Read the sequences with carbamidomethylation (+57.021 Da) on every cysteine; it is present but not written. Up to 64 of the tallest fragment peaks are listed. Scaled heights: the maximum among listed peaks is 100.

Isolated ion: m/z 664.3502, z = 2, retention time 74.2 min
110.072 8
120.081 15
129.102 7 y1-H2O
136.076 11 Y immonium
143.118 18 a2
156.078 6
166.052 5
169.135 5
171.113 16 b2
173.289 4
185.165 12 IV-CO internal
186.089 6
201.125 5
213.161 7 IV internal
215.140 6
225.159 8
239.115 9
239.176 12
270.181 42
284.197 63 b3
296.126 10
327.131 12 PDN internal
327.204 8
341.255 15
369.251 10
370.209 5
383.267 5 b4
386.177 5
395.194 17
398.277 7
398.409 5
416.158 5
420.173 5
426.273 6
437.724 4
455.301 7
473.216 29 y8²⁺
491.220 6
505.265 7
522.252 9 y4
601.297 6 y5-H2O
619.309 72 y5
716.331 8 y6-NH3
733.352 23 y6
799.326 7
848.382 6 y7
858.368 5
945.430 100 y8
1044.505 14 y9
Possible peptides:
* GLIVPDNPPYDK 99%
Modifications: none | Share of listed intensity explained: 61% | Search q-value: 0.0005 | Cleavage: one end was not made by the enzyme | Residues the ladder does not order: G1-L2, P9-K12

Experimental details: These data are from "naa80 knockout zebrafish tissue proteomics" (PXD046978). Source organism: Danio rerio. Sample conditions: material: gut; genotype: wild type. Cleavage enzyme: trypsin. Fragmentation: HCD; instrument: Orbitrap Exploris 480.